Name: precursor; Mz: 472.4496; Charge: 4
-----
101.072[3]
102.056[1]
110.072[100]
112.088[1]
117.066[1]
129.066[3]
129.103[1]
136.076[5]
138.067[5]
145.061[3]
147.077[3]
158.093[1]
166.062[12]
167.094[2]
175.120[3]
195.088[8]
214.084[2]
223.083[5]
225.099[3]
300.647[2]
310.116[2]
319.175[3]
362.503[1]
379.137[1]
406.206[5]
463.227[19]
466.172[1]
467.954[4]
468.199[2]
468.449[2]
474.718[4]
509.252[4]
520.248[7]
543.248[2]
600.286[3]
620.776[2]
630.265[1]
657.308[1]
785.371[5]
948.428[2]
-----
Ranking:
1) [+27.9949]-HGSSSGSSSHYGQHGSGSR (confidence 65%)
2) HGS[+27.9949]SSGSSSHYGQHGSGSR (confidence 20%)
3) other (confidence 15%)
Too few site-determining ions to place the modification firmly.
Observed mass: 1885.769 Da
Peak annotations for the leading candidate:
mz,ion
110.072,imm H
463.227,y5
166.062,b1
195.088,a2
138.067,a1
136.076,imm Y
406.206,y4
223.083,b2
785.371,y8
467.954,parent-H2O(4+)
474.718,y9(2+)
145.061,int(GS)
225.099,int(SH)
101.072,imm Q
175.120,y1
600.286,y6
319.175,y3
543.248,y10(2+)
948.428,y9
300.647,y6(2+)
310.116,b3
468.199,parent-NH3(4+)
468.449,parent-NH3(4+) 13C
362.503,y10(3+)
379.137,b4-H2O
158.093,y1-NH3
117.066,int(GS-CO)
112.088,imm R-NH3
466.172,b5-H2O

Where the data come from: Organism(s): Homo sapiens. Experimental condition: strain: HEK293T; material: cell lysate; genotype: transient expression of GFP; treatment: GFP bait (control); medium: DMEM with 10% fetal bovine serum; extract: GFP-Trap pulldown. Protease used: trypsin. How were the spectra acquired? On Orbitrap Fusion Lumos, using HCD.